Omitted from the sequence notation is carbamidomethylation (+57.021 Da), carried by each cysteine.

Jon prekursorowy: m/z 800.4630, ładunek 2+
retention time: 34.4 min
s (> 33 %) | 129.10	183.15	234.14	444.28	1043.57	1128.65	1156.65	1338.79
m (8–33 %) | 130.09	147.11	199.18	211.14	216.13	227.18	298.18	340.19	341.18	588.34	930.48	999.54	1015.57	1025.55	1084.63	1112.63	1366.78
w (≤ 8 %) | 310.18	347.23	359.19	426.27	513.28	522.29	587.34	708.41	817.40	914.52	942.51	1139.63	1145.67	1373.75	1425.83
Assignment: ILNNPRAYTLPISK (confident)
Monoisotopic mass: 1598.9144 Da
Intensity explained: 86%
Residues the ladder does not order: P5-R6, A7-Y8
Peaks accounted for:
- y1, 147.11
- y2, 234.14
- y3, 347.23
- y4, 444.28
- y10, 1145.67
- y12, 1373.75
- b2, 227.18
- b6, 708.41
- b8, 942.51
- b9, 1043.57
- b9++, 522.29
- b10, 1156.65
- b12, 1366.78
- y1-H2O, 129.10
- y1-NH3, 130.09
- y2-H2O, 216.13
- y4-H2O, 426.27
- b9-H2O, 1025.55
- b9-H2O++, 513.28
- b10-NH3, 1139.63
- a2, 199.18
- a8, 914.52
- a9, 1015.57
- a10, 1128.65
- a12, 1338.79
- LP-CO internal, 183.15
- LP internal, 211.14
- PIS internal, 298.18

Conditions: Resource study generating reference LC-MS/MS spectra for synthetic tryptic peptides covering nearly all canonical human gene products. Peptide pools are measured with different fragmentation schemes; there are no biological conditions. Recorded for this sample: run type: standard. The fragmentation method was HCD. No biological sample was used; the peptides were synthesised.